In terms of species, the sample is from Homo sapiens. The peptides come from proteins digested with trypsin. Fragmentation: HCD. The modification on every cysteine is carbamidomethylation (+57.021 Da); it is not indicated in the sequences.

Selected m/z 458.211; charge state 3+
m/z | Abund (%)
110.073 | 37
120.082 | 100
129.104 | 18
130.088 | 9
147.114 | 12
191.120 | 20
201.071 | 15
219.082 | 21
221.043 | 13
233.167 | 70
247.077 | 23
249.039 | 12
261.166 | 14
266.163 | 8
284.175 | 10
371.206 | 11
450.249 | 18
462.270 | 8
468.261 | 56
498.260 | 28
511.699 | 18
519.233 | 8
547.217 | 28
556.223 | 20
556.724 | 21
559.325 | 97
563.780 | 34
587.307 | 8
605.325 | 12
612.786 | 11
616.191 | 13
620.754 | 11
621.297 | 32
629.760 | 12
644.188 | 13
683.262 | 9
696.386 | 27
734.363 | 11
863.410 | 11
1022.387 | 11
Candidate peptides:
1) MDMGNQHPSISR: almost certain
Modifications: none | Formula: C54H89N19O19S2 | Calculated monoisotopic mass: 1371.6024 Da | Share of listed intensity explained: 35% | Taxon: Homo sapiens | Order taken from the database: G4-Q6, S9-R12
Explained peaks:
559.33  y5
110.07  immonium H
563.78  y10++
621.30  y11++
498.26  y9++
696.39  y6
247.08  b2
219.08  a2
612.79  y11-NH3++
462.27  y4